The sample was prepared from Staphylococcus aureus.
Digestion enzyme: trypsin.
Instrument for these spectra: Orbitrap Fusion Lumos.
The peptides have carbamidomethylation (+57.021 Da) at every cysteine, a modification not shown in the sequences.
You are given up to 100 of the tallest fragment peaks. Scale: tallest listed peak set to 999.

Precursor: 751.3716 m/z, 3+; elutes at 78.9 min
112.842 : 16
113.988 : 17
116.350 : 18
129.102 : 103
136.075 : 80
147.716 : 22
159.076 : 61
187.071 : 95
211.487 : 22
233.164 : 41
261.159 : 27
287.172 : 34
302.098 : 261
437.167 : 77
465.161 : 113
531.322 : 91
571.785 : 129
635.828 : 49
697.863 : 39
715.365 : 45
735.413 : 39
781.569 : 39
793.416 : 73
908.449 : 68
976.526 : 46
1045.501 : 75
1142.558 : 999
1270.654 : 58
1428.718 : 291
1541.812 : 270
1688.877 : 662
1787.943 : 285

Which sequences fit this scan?
DADYVFLGTKPHDFDALATR, confident

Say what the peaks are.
{"imm. Y": 136.08, "a2": 159.08, "b2": 187.07, "internal-FL-CO": 233.16, "internal-FL": 261.16, "internal-GTK": 287.17, "b3": 302.10, "a4": 437.17, "b4": 465.16, "y5": 531.32, "y10 2+": 571.79, "y11 2+": 635.83, "y7": 793.42, "y8": 908.45, "y9": 1045.50, "y10": 1142.56, "y11": 1270.65, "y13": 1428.72, "y14": 1541.81, "y15": 1688.88, "y16": 1787.94}

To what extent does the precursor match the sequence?
The calculated m/z equals 751.3709; accordingly, the error equals +0.9 ppm.